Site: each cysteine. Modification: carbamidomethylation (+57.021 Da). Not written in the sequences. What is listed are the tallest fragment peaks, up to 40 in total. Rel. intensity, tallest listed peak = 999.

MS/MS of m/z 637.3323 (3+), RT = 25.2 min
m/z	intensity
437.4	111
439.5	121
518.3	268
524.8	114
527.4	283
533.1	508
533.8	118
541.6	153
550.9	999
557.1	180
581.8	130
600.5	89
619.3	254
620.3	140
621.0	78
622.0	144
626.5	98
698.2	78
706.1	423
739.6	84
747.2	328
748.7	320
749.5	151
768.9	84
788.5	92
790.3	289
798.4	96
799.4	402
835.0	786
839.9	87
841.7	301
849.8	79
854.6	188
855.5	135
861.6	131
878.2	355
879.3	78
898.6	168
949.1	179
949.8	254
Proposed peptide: MAESSDQVLSFLRDLAK
Estimated confidence: highly likely, 90%
Modified residues: none; Precursor mass error: +7.1 ppm; Share of listed intensity explained: 14%; Backbone bonds with an ion: 5 of 16; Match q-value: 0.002; Measured neutral mass: 1908.975 Da; Stretches of unproven order: M1-A2, S4-Q7, V8-L9, F11-K17
Peak annotations:
m/z 790.3: y14^2
m/z 527.4: y14^3
m/z 949.8: y8
m/z 854.6: y15^2
m/z 581.8: y10^2
m/z 524.8: b10^2

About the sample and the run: Protein cleavage by trypsin. Spectra from LTQ Orbitrap, fragmentation method CID. Fragment tolerance: 0.5 m/z.